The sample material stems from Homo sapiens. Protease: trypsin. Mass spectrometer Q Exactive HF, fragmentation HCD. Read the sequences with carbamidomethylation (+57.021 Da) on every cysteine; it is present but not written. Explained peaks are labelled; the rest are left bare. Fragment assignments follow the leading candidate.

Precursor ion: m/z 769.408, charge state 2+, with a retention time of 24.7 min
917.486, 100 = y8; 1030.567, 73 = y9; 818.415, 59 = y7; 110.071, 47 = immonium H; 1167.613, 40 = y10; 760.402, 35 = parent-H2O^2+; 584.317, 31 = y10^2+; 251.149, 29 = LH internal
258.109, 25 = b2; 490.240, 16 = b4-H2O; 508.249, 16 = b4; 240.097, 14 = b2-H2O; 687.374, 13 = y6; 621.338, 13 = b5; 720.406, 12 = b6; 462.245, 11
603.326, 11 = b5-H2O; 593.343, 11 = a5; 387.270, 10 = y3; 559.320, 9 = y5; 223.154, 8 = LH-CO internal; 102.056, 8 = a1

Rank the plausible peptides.
EQLHLVMQGDVIR [secure]